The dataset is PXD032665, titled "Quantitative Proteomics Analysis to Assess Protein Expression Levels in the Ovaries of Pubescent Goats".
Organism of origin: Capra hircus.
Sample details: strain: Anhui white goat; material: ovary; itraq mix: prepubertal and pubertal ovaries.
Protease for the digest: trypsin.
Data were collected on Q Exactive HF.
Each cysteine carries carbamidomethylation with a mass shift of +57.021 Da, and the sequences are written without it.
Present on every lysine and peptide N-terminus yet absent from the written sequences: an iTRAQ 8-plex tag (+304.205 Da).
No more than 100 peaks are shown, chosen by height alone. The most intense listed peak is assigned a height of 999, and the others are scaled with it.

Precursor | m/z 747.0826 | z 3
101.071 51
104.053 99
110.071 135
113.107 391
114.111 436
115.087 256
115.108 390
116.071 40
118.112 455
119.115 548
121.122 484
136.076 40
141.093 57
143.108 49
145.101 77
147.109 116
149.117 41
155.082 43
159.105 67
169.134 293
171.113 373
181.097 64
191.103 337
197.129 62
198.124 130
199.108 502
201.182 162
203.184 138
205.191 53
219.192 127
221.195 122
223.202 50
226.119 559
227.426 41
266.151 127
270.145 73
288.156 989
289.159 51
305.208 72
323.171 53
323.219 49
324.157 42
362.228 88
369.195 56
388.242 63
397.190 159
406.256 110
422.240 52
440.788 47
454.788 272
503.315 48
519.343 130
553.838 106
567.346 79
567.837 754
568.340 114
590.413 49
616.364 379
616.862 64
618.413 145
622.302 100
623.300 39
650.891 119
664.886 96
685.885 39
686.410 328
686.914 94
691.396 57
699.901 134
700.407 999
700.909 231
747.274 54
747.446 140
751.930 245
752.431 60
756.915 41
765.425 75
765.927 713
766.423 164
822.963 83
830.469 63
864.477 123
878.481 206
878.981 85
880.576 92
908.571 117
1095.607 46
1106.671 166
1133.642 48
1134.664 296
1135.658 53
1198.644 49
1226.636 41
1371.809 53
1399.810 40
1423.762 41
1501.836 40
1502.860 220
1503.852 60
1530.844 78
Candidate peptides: no peptide assigned
Measured neutral mass: 2238.226 Da